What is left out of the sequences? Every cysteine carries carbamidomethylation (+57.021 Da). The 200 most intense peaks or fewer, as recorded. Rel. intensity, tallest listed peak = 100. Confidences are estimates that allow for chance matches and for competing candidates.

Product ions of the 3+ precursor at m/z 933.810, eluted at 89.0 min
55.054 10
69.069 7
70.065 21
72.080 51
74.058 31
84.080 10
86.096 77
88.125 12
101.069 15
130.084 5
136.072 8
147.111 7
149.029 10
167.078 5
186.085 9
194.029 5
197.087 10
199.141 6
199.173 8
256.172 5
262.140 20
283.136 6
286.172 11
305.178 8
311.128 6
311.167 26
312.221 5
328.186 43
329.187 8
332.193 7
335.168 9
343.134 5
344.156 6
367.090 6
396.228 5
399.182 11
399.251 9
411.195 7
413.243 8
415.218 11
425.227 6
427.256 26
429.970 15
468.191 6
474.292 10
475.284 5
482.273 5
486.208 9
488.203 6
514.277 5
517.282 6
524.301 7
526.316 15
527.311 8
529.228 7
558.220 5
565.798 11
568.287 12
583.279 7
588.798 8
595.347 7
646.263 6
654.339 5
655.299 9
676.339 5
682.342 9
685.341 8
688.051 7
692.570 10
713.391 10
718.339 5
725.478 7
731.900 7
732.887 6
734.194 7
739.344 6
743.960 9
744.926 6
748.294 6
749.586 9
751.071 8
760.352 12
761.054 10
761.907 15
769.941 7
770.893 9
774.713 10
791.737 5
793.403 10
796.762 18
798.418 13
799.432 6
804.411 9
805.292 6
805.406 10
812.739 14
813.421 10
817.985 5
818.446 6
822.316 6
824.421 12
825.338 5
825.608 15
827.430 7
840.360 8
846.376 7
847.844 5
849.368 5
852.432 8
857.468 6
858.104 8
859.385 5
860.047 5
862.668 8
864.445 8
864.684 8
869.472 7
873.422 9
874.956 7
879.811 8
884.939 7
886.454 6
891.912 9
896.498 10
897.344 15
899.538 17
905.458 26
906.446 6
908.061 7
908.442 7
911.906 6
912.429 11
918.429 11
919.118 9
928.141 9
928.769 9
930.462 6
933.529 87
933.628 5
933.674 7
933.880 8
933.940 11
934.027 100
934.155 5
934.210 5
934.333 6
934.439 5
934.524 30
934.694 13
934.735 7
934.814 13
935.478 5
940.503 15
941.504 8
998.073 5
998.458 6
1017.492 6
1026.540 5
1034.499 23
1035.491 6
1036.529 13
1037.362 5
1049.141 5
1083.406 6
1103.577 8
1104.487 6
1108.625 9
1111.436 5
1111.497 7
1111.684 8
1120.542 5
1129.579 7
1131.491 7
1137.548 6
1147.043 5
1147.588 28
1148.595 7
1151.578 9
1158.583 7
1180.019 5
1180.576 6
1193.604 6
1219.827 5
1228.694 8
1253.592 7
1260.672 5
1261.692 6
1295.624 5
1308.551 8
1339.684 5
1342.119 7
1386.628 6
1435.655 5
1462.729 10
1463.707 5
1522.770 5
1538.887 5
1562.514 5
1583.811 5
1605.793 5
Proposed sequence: IDVVVSNAAANPSVDSILETQDSVLDK (confidence 0.99)
Theoretical neutral mass: 2798.4185 Da | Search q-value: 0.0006 | From protein: Dehydrogenase/reductase SDR family member 4 (L484_013612, W9QX41) | Order taken from the database: I1-V3, S6-A9, N11-V14, D15-S16, Q21-S23, V24-L25
Labelled peaks: 86.096 = L/I immonium; 72.080 = V immonium; 328.186 = b3; 1147.588 = y10; 427.256 = b4; 905.458 = y8; 1034.499 = y9; 70.065 = P immonium; 262.140 = y2; 940.503 = b10; 101.069 = Q immonium; 526.316 = b5; 1036.529 = b11-H2O; 415.218 = int(VDSI); 474.292 = y4; 84.080 = K-NH3 immonium; 1462.729 = y13; 928.141 = parent-NH3³⁺; 804.411 = y7; 941.504 = b10 iso1; 329.187 = b3 iso1; 864.445 = y16-H2O²⁺; 147.111 = y1; 869.472 = b9; 595.347 = b6-H2O; 1148.595 = y10 iso1; 1129.579 = y10-H2O; 344.156 = int(SNAA); 1137.548 = y22²⁺; 930.462 = y17²⁺; 1260.672 = y11; 130.084 = y1-NH3

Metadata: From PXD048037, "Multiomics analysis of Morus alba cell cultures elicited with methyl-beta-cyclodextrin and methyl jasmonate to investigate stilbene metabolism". The origin of the sample is Morus alba. The sample: material: suspension culture cells; extract: total protein, phenol extraction, tryptic digest. Enzyme used for proteolysis: trypsin. The peptide ions were fragmented by CID; the mass spectrometer was 6550 iFunnel Q-TOF LC/MS.